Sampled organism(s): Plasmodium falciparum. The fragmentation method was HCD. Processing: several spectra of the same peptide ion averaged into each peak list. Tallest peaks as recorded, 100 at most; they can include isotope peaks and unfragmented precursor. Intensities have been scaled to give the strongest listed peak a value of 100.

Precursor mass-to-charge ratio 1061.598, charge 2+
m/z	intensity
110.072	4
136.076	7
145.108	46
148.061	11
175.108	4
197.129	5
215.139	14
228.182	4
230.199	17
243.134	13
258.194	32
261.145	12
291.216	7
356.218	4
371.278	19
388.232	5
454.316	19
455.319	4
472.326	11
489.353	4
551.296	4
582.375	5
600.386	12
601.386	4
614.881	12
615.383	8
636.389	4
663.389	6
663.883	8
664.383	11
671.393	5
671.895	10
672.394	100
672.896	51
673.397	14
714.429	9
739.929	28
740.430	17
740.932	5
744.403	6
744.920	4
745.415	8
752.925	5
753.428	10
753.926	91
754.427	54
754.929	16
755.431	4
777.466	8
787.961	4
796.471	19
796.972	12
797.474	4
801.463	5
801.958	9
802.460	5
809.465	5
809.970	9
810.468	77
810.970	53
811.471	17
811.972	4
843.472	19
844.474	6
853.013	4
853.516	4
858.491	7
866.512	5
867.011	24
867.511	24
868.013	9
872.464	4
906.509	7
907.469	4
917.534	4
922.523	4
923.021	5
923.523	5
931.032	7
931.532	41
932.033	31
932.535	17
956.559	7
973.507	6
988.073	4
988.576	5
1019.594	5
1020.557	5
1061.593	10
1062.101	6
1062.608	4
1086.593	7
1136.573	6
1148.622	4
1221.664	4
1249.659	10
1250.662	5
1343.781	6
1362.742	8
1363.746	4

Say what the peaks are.
- 148.061: y1
- 261.145: y2
- 258.194: b1
- 371.278: b2
- 472.326: b3
- 600.386: b4
- 714.429: b5
- 843.472: b6
- 956.559: b7
- 614.881: b8++
- 1343.781: b9
- 672.394: b9++
- 753.926: b10++
- 810.468: b11++
- 867.011: b12++
- 931.532: b13++
- 988.073: b14++
- 243.134: y2-H2O
- 454.316: b3-H2O
- 582.375: b4-H2O
- 663.389: b9-H2O++
- 663.883: b9-NH3++
- 744.920: b10-H2O++
- 745.415: b10-NH3++
- 801.463: b11-H2O++
- 801.958: b11-NH3++
- 858.491: b12-NH3++
- 922.523: b13-H2O++
- 230.199: a1
- 1061.593: p++
- 197.129: internal LT-H2O
- 215.139: internal LT
- 356.218: internal LIE
- 388.232: internal K(itraq4)D
- 551.296: internal K(itraq4)DY
- 664.383: internal IK(itraq4)DY
- 136.076: immonium Y
- 145.108: intact tag
- 455.319: b3-H2O isotope
- 601.386: b4 isotope
- 615.383: b8++ isotope
- 672.896: b9++ isotope
- 673.397: b9++ 2nd isotope
- 754.427: b10++ isotope
- 754.929: b10++ 2nd isotope
- 755.431: b10++ 3rd isotope
- 802.460: b11-NH3++ isotope
- 810.970: b11++ isotope
- 811.471: b11++ 2nd isotope
- 811.972: b11++ 3rd isotope
- 844.474: b6 isotope
- 867.511: b12++ isotope
- 868.013: b12++ 2nd isotope
- 923.021: b13-H2O++ isotope
- 923.523: b13-H2O++ 2nd isotope
- 932.033: b13++ isotope
- 932.535: b13++ 2nd isotope
- 988.576: b14++ isotope
- 1062.101: p++ isotope
- 1062.608: p++ 2nd isotope

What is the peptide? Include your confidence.
(itraq4)-ILTQNEIK(itraq4)DYLIEIE
Reliability: confident, 99%